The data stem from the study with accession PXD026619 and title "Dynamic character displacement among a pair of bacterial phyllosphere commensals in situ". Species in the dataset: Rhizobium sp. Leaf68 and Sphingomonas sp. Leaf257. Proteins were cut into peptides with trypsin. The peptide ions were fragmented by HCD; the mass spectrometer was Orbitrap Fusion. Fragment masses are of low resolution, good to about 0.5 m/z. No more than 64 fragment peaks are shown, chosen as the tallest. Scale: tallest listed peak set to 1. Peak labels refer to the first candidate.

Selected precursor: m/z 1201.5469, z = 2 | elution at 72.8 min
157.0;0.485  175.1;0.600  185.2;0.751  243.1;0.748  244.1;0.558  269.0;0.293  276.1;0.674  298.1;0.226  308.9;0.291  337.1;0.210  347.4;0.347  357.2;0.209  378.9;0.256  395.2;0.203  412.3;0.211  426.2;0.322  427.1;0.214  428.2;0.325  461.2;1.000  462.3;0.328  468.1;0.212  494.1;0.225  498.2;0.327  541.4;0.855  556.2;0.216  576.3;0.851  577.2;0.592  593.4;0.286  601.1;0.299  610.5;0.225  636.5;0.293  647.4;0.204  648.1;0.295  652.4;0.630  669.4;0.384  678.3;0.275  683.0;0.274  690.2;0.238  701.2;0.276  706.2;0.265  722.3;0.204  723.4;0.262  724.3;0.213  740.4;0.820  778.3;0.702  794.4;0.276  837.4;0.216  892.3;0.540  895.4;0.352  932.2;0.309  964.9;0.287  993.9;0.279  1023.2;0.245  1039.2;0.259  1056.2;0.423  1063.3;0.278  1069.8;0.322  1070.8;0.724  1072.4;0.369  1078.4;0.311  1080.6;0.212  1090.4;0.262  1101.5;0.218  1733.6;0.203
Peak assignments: 175.1 = y1 +R; 276.1 = y2 +T; 347.4 = y3 +A; 461.2 = y4 +N; 576.3 = y5 +D; 778.3 = y7 +AM; 892.3 = y8 +N; 1023.2 = y9 +M; 1733.6 = y16; 185.2 = b2 +AL; 298.1 = b3 +L; 541.4 = b5 +EN; 669.4 = b6 +Q; 740.4 = b7 +A; 690.2 = y6-NH3; 794.4 = y14-H2O++; 652.4 = b6-NH3; 722.3 = b7-H2O; 723.4 = b7-NH3; 1090.4 = b10-NH3; 157.0 = a2 or y1-H2O; 462.3 = y4 13C
Interpretation: ALLENQAGFYGSQMNAMDNATR
Match probability: 99%
Elemental formula: C100H156N30O35S2 | Mass error: +0.1 ppm | Explained intensity: 46% | Protein match: ATP synthase gamma chain (atpG, A0A7Y7UQJ3) | Neutral mass: 2401.079 Da | Order not shown by the fragments: A1-L2, E4-N5, G8-Q13, A16-M17